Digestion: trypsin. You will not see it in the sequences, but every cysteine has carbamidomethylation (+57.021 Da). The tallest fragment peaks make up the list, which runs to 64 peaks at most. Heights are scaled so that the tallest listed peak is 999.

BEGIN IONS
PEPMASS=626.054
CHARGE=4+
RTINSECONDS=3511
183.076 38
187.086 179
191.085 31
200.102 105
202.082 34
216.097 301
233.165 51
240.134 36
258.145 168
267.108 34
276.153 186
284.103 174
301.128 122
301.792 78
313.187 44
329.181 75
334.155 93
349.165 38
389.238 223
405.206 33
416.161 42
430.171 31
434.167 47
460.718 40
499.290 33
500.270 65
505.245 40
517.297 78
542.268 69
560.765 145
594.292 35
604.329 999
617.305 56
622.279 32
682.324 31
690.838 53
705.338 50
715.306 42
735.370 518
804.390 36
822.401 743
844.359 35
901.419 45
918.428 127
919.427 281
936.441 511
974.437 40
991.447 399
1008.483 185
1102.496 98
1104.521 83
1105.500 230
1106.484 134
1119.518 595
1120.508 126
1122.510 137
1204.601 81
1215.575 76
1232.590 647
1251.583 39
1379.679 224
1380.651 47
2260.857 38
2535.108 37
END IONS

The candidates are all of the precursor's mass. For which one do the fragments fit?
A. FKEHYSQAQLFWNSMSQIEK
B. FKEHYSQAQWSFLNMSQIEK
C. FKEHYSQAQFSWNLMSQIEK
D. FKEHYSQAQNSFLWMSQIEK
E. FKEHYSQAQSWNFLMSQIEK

A. b and y ions with a match: 16 for A, 11 for B, 11 for C, 11 for D and 11 for E.

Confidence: 99%
Interpreted peaks:
y2	276.153
y3	389.238
y4	517.297
y5	604.329
y6	735.370
y7	822.401
y8	936.441
y9	1122.510
b3	405.206
b4	542.268
b5	705.338
b7++	460.718
b8	991.447
b9	1119.518
b10	1232.590
b11	1379.679
y2-H2O	258.145
y4-H2O	499.290
y4-NH3	500.270
y7-H2O	804.390
y8-H2O	918.428
y8-NH3	919.427
y9-H2O	1104.521
y9-NH3	1105.500
y10-H2O	1251.583
b8-NH3	974.437
b9-NH3	1102.496
b10-NH3	1215.575
a10	1204.601
internal QA	200.102
internal NS	202.082
internal SQ	216.097
internal EH	267.108
internal HY	301.128
internal AQL	313.187
internal SQI	329.181
internal FW	334.155
internal EHY	430.171
internal SMSQ	434.167